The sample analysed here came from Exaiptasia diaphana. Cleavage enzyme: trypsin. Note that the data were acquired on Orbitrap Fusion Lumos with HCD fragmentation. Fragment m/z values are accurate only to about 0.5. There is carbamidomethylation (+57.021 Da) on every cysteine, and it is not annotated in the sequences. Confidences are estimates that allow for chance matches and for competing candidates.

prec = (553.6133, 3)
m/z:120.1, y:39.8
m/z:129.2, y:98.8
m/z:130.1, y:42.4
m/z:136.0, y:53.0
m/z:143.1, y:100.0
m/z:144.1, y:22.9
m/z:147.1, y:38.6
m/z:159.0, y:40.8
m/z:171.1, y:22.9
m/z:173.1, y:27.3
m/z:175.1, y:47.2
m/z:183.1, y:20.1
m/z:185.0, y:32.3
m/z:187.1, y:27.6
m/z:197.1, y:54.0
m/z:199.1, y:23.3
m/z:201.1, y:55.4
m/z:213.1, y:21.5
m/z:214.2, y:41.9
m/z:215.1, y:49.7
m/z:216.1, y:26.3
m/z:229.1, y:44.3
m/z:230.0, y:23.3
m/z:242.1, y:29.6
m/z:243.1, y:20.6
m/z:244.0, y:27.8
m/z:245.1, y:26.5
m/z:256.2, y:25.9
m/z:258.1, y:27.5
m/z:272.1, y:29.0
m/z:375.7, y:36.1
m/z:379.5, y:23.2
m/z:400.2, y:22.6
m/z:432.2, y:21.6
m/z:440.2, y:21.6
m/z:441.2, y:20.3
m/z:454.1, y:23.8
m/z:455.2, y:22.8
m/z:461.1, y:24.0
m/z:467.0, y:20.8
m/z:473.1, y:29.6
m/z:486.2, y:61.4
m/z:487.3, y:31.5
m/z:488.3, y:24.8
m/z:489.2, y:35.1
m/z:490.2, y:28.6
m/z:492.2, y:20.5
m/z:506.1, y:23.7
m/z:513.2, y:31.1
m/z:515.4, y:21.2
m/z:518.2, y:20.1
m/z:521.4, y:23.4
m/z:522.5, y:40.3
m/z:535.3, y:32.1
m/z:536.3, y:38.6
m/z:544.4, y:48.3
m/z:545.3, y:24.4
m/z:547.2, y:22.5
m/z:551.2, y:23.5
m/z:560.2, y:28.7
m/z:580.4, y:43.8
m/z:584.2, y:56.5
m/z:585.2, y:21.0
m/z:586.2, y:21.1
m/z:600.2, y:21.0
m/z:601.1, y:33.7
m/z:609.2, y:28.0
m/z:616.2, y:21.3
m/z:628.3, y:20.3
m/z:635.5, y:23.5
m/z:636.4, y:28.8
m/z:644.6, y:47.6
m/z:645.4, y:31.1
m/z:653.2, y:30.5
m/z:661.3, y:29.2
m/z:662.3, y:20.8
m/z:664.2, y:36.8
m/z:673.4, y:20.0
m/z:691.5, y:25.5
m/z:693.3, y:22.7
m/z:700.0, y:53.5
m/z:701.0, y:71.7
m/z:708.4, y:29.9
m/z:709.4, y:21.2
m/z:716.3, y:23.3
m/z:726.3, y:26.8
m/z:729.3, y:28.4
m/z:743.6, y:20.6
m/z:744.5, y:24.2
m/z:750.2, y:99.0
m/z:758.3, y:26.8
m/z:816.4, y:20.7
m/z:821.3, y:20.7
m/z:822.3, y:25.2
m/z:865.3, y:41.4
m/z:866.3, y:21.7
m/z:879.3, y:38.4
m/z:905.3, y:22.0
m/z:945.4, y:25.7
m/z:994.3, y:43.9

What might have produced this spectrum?
  ELQEDVEDSKPTLR (confidence 0.99)

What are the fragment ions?
y1 175.1, a2 215.1, y8++ or y12+++ 473.1, y4 486.2, y10++ 580.4, y7 816.4, y8 945.4

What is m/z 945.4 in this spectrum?
Ion: y8. m/z: 945.4. Corresponds to the last 8 residues (EDSKPTLR), charge 1+.

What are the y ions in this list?
y1, y4, y7, y8 and y10.

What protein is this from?
Calponin-homology (CH) domain-containing protein (A0A913XYH0), residues 2273 to 2286 (shared; other genes: 2).